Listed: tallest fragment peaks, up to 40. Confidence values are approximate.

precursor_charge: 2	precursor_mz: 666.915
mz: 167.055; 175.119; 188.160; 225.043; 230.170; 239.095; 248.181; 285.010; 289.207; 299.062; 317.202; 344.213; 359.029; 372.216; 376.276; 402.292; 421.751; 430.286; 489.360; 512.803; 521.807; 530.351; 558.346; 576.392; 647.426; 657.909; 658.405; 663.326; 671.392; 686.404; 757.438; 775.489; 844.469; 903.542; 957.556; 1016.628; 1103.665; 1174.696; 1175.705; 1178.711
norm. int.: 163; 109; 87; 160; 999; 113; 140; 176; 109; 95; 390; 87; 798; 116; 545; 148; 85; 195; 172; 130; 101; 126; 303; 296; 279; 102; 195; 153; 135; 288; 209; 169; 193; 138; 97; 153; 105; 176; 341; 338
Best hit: (+229.16)-SLQQASLK(+229.16) [99%]
Modified residues: a TMT 6/10/11-plex tag on the N-terminus and a TMT 6/10/11-plex tag on K8 | Chemical formula: C53[13C]8H107N13[15N]2O17 | Monoisotopic mass: 1331.8178 Da | Share of listed intensity explained: 59% | Taxon: Homo sapiens
Labelled peaks: 230.17 = whole tag, 289.21 = a1, 317.20 = b1, 376.28 = y1, 402.29 = a2, 430.29 = b2, 489.36 = y2, 530.35 = a3, 558.35 = b3, 576.39 = y3, 647.43 = y4, 657.91 = precursor-H2O 2+, 658.41 = precursor-NH3 2+, 686.40 = b4, 757.44 = b5, 775.49 = y5, 844.47 = b6, 903.54 = y6, 957.56 = b7, 1016.63 = y7

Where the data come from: The sample analysed here came from Homo sapiens. Sample details: material: lung tissue; clinical group: never-smoker lung adenocarcinoma without EGFR or ALK alteration; extract: tryptic peptides, high-pH reversed-phase fraction, global proteome; fraction: 13. Cleaved with trypsin. Instrument: Q Exactive (fragmentation by HCD).